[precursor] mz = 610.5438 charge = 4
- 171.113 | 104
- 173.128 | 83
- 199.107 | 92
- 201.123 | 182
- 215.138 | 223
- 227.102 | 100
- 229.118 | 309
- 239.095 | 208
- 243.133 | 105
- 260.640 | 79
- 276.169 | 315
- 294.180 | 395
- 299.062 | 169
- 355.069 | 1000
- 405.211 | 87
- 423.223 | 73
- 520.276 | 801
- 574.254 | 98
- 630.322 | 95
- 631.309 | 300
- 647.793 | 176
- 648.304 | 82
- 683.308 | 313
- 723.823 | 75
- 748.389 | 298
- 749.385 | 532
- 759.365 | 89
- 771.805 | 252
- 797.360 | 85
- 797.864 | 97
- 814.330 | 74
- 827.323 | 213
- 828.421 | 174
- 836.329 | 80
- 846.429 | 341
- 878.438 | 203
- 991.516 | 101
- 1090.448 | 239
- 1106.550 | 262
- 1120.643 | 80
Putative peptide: FKEVFEDHDFAIDPTQPEFK
Estimated probability: 0.99
Mass error: +1.2 ppm | Intensity explained: 55% | Backbone bonds with an ion: 10 of 19 | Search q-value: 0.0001 | From protein: Pre-rRNA-processing protein ESF1 (ESF1, Q06344) | Position in protein: 550-569 | Species: Saccharomyces cerevisiae | Measured neutral mass: 2438.146 Da | Residues the ladder does not order: F1-K2, V4-D9, I12-D13, T15-Q16, F19-K20
Ion assignments: 171.113 PT-CO internal, 199.107 PT internal, 201.123 EV-CO internal, 227.102 PE internal, 229.118 EV internal, 260.640 y4++, 276.169 b2, 294.180 y2, 405.211 b3, 423.223 y3, 520.276 y4, 574.254 b9++, 630.322 y5-H2O, 631.309 y5-NH3, 647.793 b10++, 683.308 b11++, 749.385 y6, 797.360 b13++, 797.864 b13++ M+1, 828.421 y7-H2O, 846.429 y7

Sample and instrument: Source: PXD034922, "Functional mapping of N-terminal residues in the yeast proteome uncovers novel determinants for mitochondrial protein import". The sample comes from Saccharomyces cerevisiae. Recorded for this sample: strain: BY4741; material: cells; genotype: ARD1-protein A tagged; treatment: bait Ard1p (NatA); extract: IgG affinity purification of translating ribosomes (sel-TRAP). Digest: trypsin. Fragmentation: HCD; instrument: Q Exactive.